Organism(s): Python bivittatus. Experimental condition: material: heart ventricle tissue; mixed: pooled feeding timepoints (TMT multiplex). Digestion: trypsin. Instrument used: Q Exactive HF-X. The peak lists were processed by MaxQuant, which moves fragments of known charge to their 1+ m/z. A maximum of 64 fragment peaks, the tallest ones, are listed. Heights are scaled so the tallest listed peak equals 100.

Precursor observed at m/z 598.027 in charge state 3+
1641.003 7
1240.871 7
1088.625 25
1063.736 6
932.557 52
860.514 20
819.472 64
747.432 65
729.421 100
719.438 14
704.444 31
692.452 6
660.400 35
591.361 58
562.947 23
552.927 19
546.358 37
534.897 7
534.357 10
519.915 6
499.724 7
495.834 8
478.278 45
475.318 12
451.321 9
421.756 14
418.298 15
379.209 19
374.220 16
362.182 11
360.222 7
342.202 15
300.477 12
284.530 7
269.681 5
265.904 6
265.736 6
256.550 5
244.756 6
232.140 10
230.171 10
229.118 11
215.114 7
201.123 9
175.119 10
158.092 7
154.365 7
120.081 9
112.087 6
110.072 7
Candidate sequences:
1) (+304.21)-LGANSLLDLIVFGR [0.99]
PTMs: a TMTpro tag on the N-terminus
Molecular formula: C76[13C]7H139N19[15N]2O22
Bond coverage: 13 of 13
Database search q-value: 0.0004
Protein match: Succinate dehydrogenase [ubiquinone] flavoprotein subunit, mitochondrial (LOC103055336, A0A9F2RA87)
Organism: Python bivittatus
Precursor neutral mass: 1791.059 Da
Residues the ladder does not order: none
Ions assigned: 729.421 is b5-18, 747.432 is b5, 819.472 is y7, 591.361 is y5, 932.557 is y8, 478.278 is y4, 546.358 is b3, 660.400 is b4, 704.444 is y6, 1088.625 is b8, 860.514 is b6, 379.209 is y3, 418.298 is b1, 342.202 is int LLD, 719.438 is a5, 475.318 is b2, 362.182 is y3-17, 229.118 is int LD, 175.119 is y1, 232.140 is y2, 201.123 is int SL, 120.081 is F immonium, 215.114 is y2-17, 158.092 is y1-17, 112.087 is R-17 immonium